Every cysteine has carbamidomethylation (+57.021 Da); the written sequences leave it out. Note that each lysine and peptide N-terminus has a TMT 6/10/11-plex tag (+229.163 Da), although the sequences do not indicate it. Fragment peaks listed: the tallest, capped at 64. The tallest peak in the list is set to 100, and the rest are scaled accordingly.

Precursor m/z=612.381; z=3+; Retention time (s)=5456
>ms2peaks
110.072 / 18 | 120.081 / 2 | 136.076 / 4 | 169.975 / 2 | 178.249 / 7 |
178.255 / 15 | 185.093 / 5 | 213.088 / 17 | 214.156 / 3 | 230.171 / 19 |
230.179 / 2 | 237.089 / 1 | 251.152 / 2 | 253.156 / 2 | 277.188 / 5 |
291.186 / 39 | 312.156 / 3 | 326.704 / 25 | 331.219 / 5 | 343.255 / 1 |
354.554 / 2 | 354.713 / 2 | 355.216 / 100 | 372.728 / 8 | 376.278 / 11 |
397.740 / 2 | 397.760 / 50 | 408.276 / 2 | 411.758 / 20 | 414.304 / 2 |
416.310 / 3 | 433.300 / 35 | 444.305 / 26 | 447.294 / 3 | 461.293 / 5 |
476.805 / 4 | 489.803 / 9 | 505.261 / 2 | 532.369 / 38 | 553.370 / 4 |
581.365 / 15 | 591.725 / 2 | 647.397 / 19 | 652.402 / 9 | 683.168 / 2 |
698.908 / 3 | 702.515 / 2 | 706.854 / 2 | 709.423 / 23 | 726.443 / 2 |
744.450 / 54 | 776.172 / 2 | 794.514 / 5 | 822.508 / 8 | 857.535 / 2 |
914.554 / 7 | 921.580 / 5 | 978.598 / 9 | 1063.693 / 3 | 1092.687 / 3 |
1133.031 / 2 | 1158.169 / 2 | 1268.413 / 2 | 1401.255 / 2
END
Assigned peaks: 376.278 y1 | 433.300 y2 | 532.369 y3 | 647.397 y4 | 744.450 y5 | 372.728 y5^2 | 857.535 y6 | 914.554 y7 | 331.219 b1 | 444.305 b2 | 581.365 b3 | 291.186 b3^2 | 652.402 b4 | 326.704 b4^2 | 709.423 b5 | 355.216 b5^2 | 822.508 b6 | 411.758 b6^2 | 921.580 b7 | 461.293 b7^2 | 978.598 b8 | 489.803 b8^2 | 416.310 a2 | 553.370 a3 | 794.514 a6 | 185.093 int PN(deam)-28 | 213.088 int PN(deam) | 251.152 int LH | 312.156 int PN(deam)V | 110.072 imm(H) | 230.171 tag ion
Likeliest peptide: TLHAGIVGLPN(deam)VGK
Confidence: 99%
Chemical formula: C78[13C]8H145N19[15N]2O22
Intensity explained: 80%
Bonds covered: 13 of 13
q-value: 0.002
Source protein: Ribosome-binding ATPase YchF (ychF, B8G0J5)
Protein positions: 2-15
Species: Desulfitobacterium hafniense

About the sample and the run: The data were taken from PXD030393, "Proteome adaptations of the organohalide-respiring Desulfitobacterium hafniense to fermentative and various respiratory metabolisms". The sample was obtained from Desulfitobacterium hafniense DCB-2. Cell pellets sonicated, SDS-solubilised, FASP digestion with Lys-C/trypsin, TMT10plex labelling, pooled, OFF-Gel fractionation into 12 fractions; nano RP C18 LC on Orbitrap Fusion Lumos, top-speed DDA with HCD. Conditions of this sample: strain: DCB-2; material: cells; extract: OFF-Gel peptide fraction; fraction: 09. Proteolytic enzyme: trypsin. How were the spectra acquired? On Orbitrap Fusion Lumos, using HCD.